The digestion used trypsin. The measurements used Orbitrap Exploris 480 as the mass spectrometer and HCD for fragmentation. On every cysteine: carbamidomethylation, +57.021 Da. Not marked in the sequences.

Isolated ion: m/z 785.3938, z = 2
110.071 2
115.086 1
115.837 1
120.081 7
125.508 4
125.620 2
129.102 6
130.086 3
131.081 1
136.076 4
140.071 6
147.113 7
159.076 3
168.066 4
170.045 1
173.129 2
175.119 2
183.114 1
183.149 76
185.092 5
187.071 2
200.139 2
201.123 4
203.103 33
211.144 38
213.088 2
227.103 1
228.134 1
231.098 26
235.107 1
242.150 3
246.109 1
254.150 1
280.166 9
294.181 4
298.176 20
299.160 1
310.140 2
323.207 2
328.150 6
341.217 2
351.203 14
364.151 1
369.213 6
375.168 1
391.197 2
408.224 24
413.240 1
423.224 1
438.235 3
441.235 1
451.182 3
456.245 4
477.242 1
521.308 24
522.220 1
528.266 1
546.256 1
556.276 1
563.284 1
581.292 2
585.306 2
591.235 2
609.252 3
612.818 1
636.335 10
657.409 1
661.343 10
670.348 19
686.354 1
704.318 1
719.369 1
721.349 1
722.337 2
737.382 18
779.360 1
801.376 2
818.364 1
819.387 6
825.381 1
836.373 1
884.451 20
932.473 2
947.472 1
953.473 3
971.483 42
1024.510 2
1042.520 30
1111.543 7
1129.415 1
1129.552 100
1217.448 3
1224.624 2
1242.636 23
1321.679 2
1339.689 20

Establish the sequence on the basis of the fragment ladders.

The neutral mass is 1568.773 Da for the 2+ precursor at m/z 785.3938.

y ladder as read from the C-terminus, with water plus a proton (19.018) as the base:
y1 147.113: +128.095 = K
y2 294.181: +147.068 = F
y3 351.203: +57.022 = G
y4 408.224: +57.021 = G
y5 521.308: +113.084 = L/I
y6 636.335: +115.027 = D
y7 737.382: +101.047 = T
y8 884.451: +147.069 = F
y9 971.483: +87.032 = S
y10 1042.520: +71.037 = A
y11 1129.552: +87.032 = S
y12 1242.636: +113.084 = L/I
y13 1339.689: +97.053 = P
From the last y ion up to MH+: 230.09 = a gap that could be E + T, or M + V

b ladder (N-terminus first), start = proton (1.007):
b2 231.098: +230.091 = a gap that could be E + T, or M + V
b3 328.150: +97.052 = P
b4 441.235: +113.085 = L/I
b5 528.266: +87.031 = S

Putting the steps together: [gap 230.091]PLSASFTDLGGFK. This is not a full sequence. L = Leu or Ile.

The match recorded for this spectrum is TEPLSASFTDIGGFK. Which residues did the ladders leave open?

- TE: calculated 230.090, observed 230.091
Calculated mass 1568.772 Da; observed 1568.773 Da.

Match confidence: 0.99
Peak assignments: 120.081: immonium F, 129.102: y1-H2O, 130.086: y1-NH3, 131.081: int(SA-CO), 147.113: y1, 159.076: int(SA), 173.129: int(LS-CO), 183.114: int(LS-H2O), 183.149: int(PL-CO), 201.123: int(LS), 203.103: a2, 211.144: int(PL), 213.088: b2-H2O, 227.103: int(EP), 228.134: int(IGG), 231.098: b2, 235.107: int(SF), 246.109: int(SAS), 280.166: int(PLS-H2O), 294.181: y2, 298.176: int(PLS), 310.140: b3-H2O, 328.150: b3, 351.203: y3, 364.151: int(FTD), 369.213: int(PLSA), 391.197: y4-NH3, 408.224: y4, 413.240: a4, 423.224: b4-H2O, 441.235: b4, 451.182: int(SFTD), 456.245: int(PLSAS), 477.242: y9-H2O^2, 521.308: y5, 528.266: b5, 556.276: y11-H2O^2, 581.292: b6-H2O, 612.818: y12-H2O^2, 636.335: y6, 661.343: y13-H2O^2, 670.348: y13^2, 719.369: y7-H2O, 737.382: y7, 884.451: y8, 953.473: y9-H2O, 971.483: y9, 1024.510: y10-H2O, 1042.520: y10, 1111.543: y11-H2O, 1129.552: y11, 1224.624: y12-H2O, 1242.636: y12, 1321.679: y13-H2O, 1339.689: y13